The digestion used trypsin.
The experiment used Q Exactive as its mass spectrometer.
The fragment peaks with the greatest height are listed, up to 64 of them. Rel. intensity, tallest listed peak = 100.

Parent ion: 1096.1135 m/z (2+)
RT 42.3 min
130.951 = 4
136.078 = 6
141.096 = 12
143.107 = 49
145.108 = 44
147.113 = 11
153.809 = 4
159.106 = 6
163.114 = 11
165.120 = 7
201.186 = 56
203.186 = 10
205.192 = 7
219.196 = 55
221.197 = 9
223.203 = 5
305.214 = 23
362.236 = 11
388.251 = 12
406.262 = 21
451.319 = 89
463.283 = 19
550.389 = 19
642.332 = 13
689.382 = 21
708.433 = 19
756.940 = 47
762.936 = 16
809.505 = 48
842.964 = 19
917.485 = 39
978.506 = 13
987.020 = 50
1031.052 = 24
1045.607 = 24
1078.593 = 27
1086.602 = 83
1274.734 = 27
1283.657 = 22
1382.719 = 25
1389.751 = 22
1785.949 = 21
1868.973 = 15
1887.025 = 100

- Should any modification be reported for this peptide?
  Modified: yes (an iTRAQ 8-plex tag on the N-terminus and an iTRAQ 8-plex tag on K15).

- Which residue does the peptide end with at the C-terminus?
  Lysine, i.e. K.

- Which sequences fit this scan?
  (+304.21)-TGPEIDQTHVSTAVK(+304.21), probability 0.99

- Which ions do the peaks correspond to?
  305.214 tag ion
406.262 b1
451.319 y1
463.283 b2
550.389 y2
642.332 b9^2
689.382 b4
809.505 y5
917.485 b6
1274.734 y9
1283.657 b9
1382.719 b10
1389.751 y10
1785.949 y14

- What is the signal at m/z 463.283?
  For m/z 463.283, the assignment is b2: the first 2 residues (TG), charge 1+.

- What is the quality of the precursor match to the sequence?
  Calculated m/z: 1096.1126; error: +0.9 ppm.

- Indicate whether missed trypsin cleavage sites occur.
  No missed sites.